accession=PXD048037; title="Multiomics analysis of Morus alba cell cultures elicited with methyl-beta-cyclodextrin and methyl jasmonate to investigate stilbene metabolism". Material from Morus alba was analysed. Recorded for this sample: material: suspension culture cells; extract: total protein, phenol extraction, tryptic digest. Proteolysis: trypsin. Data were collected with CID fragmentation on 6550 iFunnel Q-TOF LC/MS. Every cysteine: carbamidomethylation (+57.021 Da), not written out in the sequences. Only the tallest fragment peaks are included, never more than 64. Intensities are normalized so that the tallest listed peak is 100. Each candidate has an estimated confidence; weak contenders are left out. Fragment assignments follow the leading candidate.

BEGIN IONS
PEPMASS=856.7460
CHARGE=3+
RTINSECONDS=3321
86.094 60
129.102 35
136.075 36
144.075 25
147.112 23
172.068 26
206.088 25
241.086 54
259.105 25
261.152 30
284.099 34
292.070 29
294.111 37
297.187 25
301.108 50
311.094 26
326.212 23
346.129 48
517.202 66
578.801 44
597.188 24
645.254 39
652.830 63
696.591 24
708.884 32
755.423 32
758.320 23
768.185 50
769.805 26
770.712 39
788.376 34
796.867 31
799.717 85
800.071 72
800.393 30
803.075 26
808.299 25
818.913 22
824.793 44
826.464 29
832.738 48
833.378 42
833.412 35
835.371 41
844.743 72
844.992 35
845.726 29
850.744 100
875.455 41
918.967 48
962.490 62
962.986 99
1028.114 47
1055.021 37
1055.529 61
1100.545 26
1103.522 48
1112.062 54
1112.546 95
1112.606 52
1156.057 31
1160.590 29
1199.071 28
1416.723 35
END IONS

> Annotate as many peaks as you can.
147.112 y1 +K
261.152 y2 +N
755.423 y7
826.464 y8 +A
578.801 y12^2
1416.723 y14 +LF
708.884 y14^2
818.913 y16^2 +GY
875.455 y17^2 +L
918.967 y18^2 +S
962.490 y19^2 +S
1055.021 y21^2 +GQ
1112.062 y23^2 +GG
770.712 y24^3 +S
1199.071 y25^2 +S
799.717 y25^3
172.068 b2 +GN
259.105 b3 +S
346.129 b4 +S
517.202 b7 +GGG
645.254 b8 +Q
129.102 y1-18
1103.522 y23-17^2
144.075 a2
850.744 parent-18^3
297.187 internal APK
86.094 imm(L/I)
136.075 imm(Y)
962.986 y19^2+i
1055.529 y21^2+i

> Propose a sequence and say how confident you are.
GNSSGGGQSSLGYLFGSGEAPKPATNK - 99%